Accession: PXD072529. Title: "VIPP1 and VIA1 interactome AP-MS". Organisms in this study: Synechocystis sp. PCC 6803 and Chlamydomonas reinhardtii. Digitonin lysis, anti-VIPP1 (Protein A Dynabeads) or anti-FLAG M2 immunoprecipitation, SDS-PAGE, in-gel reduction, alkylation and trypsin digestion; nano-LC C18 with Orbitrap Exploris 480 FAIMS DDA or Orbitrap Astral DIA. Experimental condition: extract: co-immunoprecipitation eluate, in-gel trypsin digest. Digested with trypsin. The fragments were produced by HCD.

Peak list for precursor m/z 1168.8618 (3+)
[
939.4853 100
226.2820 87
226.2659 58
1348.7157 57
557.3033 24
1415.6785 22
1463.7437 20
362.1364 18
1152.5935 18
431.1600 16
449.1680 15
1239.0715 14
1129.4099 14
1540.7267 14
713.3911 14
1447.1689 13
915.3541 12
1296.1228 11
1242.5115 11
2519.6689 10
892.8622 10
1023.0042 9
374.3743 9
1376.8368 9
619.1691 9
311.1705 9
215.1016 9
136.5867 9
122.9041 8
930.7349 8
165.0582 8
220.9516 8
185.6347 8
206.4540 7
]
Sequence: DVM[Oxidation]SYGM[Oxidation]VLC[Carbamidomethyl]ASDDAHGTVDPVNVPEGVPVGER
P(correct): 90%
Competing matches: none found
Modifications: oxidation on M3, oxidation on M7 and carbamidomethylation on C10; Elemental formula: C146H230N40O54S3; Monoisotopic mass: 3503.5643 Da; Error: -0.2 ppm; Share of listed intensity explained: 51%; Bonds covered: 12 of 32; Residues whose order the peaks leave open: D1-V2, G6-V8, C10-V19, P21-V22, N23-V24, P25-E26, G27-V28, P29-R33
Matched peaks: 215.1016 -> b2; 311.1705 -> PVN internal; 362.1364 -> b3; 431.1600 -> b4-H2O; 449.1680 -> b4; 557.3033 -> y5; 713.3911 -> y7; 915.3541 -> b8; 939.4853 -> y9; 1152.5935 -> y11; 1239.0715 -> y24^2; 1348.7157 -> y13; 1447.1689 -> y28^2; 1463.7437 -> y14